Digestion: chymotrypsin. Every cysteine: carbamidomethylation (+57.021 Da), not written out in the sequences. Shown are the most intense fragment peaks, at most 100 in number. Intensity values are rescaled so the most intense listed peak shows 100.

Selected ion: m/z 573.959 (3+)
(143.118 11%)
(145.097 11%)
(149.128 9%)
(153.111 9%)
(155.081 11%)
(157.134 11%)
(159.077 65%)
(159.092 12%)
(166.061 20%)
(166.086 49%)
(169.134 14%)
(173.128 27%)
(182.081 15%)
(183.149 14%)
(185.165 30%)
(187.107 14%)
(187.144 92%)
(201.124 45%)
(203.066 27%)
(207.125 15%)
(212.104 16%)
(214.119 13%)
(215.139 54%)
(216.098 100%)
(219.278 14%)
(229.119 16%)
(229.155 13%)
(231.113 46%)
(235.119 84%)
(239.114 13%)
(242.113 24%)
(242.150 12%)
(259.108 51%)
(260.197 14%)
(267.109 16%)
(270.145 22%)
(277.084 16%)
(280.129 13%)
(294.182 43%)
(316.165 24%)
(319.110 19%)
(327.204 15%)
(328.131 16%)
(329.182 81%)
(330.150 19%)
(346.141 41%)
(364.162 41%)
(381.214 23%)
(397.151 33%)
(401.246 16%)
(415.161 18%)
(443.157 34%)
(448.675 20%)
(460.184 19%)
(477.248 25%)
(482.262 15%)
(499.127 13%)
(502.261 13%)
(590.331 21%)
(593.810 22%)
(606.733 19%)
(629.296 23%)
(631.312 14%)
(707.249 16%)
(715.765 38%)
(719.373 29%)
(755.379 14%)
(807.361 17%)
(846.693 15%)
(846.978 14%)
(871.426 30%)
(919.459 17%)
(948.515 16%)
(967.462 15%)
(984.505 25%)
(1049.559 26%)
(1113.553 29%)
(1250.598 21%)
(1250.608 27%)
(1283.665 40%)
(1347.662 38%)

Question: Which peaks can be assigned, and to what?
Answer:
mz,ion
159.077,b2
166.086,y1
242.113,b3-H2O
294.182,y2
381.214,y3
482.262,y4
629.296,y5
871.426,y7
984.505,y8
1049.559,y9-CH4SO
1113.553,y9
1250.608,y10
1283.665,y11-CH4SO
1347.662,y11

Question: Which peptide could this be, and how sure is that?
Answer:
- SATLPHEILEM(ox)TSKF - 0.99

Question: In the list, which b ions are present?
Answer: b2.

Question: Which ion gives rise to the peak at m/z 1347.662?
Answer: That peak, m/z 1347.662, is y11: the last 11 residues (PHEILEMTSKF), charge 1+.

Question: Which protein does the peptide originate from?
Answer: RNA helicase (eif-4a3, Q9BL61), residues 206 to 220 (other genes whose proteins hold it: 1).

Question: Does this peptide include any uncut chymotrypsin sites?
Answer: After L9; 1 in total.